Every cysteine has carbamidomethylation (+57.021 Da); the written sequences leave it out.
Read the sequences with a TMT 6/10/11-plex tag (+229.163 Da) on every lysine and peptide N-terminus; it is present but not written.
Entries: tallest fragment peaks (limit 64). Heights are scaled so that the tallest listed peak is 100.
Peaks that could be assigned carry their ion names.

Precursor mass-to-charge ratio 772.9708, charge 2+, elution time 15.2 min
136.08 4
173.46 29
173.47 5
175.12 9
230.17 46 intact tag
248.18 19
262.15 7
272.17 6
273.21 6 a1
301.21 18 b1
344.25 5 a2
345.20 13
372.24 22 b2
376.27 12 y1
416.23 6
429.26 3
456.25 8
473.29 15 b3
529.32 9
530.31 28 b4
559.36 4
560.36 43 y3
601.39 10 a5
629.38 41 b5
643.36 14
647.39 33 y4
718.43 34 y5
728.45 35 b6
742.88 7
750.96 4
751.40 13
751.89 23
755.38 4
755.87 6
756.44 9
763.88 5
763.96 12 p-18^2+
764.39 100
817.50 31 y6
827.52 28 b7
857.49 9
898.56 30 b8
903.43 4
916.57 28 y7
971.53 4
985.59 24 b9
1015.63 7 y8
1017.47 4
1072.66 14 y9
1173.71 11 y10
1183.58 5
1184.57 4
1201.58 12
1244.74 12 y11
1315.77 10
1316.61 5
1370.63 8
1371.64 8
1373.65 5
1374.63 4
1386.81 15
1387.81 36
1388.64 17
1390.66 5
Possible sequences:
  AATGVVVASPSK - 99%
Elemental formula: C63[13C]8H123N15[15N]2O20
Mass error: -4.5 ppm
Backbone bonds with an ion: 10 of 11
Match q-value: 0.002
Source protein: Glucoamylase (CTHT_0002240, G0RZA2)
Position in protein: 98-109
Precursor neutral mass: 1543.927 Da
Residues the ladder does not order: P10-S11

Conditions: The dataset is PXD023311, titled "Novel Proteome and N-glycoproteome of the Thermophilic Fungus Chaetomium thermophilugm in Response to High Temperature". Sample source (organism): Thermochaetoides thermophila. Experimental condition: strain: CGMCC 3.17990; material: mycelium; medium: CCM medium; time: 3 days growth; temperature: 30, 50 and 55 °C mixed in one TMT set; fraction: 17. Proteins were digested with trypsin. Mass spectrometer Q Exactive Plus, fragmentation HCD.